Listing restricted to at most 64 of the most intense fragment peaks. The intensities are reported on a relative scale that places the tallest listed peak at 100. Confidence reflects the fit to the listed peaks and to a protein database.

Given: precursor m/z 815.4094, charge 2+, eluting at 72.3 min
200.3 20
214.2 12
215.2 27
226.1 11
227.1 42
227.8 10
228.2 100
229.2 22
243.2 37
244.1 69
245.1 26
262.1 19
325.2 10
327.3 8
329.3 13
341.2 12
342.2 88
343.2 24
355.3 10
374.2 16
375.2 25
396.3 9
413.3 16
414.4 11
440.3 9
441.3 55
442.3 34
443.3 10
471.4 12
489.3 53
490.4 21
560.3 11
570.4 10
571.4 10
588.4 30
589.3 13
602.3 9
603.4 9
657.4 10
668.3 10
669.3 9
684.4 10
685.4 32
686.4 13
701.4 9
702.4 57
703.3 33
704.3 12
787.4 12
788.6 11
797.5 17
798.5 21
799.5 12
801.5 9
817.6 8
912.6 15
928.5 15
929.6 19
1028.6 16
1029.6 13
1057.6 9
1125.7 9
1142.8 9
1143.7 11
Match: NLNVPFEDVNILEN (confidence 0.99)
Formula: C72H112N18O25 | Calculated monoisotopic mass: 1628.8046 Da | Mass error: -0.2 ppm | Explained intensity: 38% | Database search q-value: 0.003 | Precursor neutral mass: 1628.804 Da | Termini: one end was not made by the enzyme
Interpreted peaks: 262.1 y2 | 375.2 y3 | 602.3 y5 | 701.4 y6 | 228.2 b2 | 342.2 b3 | 441.3 b4 | 685.4 b6 | 1028.6 b9 | 244.1 y2-H2O | 684.4 y6-NH3 | 325.2 b3-NH3 | 1125.7 b10-NH3 | 413.3 a4 | 657.4 a6 | 686.4 b6 M+1 | 1029.6 b9 M+1

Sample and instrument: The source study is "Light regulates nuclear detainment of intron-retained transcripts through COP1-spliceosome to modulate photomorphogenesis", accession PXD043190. The biological source of the sample is Arabidopsis thaliana. The sample was digested using trypsin. Spectra were recorded on Orbitrap Fusion using HCD fragmentation. Fragments were measured at unit resolution, so match them within 0.5 m/z.